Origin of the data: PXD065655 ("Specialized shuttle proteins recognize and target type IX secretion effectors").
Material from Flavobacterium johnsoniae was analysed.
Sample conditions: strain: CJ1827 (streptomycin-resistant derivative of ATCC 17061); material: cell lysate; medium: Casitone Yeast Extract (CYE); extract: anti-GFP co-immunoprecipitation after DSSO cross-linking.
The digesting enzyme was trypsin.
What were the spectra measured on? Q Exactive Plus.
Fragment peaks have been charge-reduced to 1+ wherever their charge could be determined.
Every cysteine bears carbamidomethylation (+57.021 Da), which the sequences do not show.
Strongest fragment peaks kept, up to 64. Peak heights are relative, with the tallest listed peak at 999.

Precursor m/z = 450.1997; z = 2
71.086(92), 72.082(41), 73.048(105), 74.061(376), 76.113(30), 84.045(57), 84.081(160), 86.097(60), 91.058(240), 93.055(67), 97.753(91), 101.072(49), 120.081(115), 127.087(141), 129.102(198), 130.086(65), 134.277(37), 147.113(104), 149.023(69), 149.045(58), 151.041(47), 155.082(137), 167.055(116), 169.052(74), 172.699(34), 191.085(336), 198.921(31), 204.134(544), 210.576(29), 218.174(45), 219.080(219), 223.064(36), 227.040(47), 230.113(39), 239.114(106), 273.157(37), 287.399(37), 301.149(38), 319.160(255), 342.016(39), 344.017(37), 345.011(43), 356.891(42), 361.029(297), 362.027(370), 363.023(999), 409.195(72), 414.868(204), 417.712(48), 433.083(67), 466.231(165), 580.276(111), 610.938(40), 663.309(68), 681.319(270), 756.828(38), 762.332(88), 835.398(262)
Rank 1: M[Oxidation]ATNFN[Deamidated]GK (confidence 99%)
Modified residues: oxidation on M1 and deamidation on N6
Monoisotopic mass: 898.3855 Da
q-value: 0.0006
Order not fixed by the main ion series: M1-A2
Explained peaks: 147.113 (y1), 204.134 (y2), 319.160 (y3), 466.231 (y4), 580.276 (y5), 681.319 (y6), 219.080 (b2), 129.102 (y1-H2O), 130.086 (y1-NH3), 301.149 (y3-H2O), 663.309 (y6-H2O), 155.082 (b2-CH4SO), 191.085 (a2), 74.061 (immonium T), 84.081 (immonium K-NH3), 120.081 (immonium F)